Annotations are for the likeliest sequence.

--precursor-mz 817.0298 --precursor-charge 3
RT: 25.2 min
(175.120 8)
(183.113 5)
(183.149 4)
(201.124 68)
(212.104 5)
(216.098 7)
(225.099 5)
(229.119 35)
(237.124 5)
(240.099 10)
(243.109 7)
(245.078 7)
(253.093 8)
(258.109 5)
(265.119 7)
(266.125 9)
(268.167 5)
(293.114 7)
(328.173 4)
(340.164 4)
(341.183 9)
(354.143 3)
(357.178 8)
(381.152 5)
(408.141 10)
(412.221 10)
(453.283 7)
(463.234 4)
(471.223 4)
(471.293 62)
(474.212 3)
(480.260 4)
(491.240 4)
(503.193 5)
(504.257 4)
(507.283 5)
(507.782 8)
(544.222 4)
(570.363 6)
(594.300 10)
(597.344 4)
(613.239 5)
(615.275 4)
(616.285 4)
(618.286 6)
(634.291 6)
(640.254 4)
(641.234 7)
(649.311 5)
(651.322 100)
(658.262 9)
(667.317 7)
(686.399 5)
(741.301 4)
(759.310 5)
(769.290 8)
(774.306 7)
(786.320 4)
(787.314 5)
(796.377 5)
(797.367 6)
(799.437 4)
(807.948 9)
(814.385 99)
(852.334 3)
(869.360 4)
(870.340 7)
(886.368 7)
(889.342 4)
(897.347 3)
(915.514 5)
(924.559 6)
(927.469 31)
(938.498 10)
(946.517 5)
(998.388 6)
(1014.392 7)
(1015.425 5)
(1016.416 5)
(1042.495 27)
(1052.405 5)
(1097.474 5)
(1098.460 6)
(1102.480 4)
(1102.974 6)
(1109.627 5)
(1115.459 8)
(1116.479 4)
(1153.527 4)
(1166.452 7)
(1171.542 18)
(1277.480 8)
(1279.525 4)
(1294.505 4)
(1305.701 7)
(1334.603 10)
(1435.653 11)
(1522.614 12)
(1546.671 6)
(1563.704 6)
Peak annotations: 480.260 -> y(4), 594.300 -> y(5) +N, 651.322 -> y(6) +G, 814.385 -> y(7) +Y, 927.469 -> y(8) +L, 1042.495 -> y(9) +D, 1171.542 -> y(10) +E, 1334.603 -> y(11) +Y, 1435.653 -> y(12) +T, 1563.704 -> y(13) +Q, 229.119 -> b(2) +VE, 357.178 -> b(3) +Q, 471.223 -> b(4) +N, 634.291 -> b(5) +Y, 886.368 -> b(7) +DH, 1522.614 -> b(12), 463.234 -> y(4)-17, 796.377 -> y(7)-18, 797.367 -> y(7)-17, 1153.527 -> y(10)-18, 1546.671 -> y(13)-17, 1102.480 -> y(18)-17^2, 1097.474 -> b(9)-18, 1098.460 -> b(9)-17, 201.124 -> a(2), 225.099 -> int DH-28, 237.124 -> int TY-28, 240.099 -> int EQ-18, 243.109 -> int QN, 245.078 -> int ED, 253.093 -> int DH, 258.109 -> int EQ, 265.119 -> int TY, 266.125 -> int HQ, 293.114 -> int YE, 328.173 -> int GNR, 381.152 -> int DHQ, 408.141 -> int YED, 491.240 -> int YGNR, 1102.974 -> y(18)-17^2+i
Best hit: VEQNYDHQTYEDLYGNRGTF - confident, 99%
Matched intensity: 60% | Bonds covered: 14 of 19 | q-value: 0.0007 | Observed mass: 2448.068 Da | Specificity: one end was not made by the enzyme | Order not fixed by the main ion series: V1-E2, D6-H7, R17-F20

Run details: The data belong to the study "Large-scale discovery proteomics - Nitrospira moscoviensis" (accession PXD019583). The sample was prepared from Nitrospira moscoviensis. Sample conditions: strain: M-1; genome: NZ_CP011801.1; material: cells; medium: NOB mineral salts medium with nitrite; setting: membrane bioreactor, steady state; extract: membrane protein fraction (DDM solubilised). Digestion enzyme: trypsin. Instrument of acquisition: Q Exactive.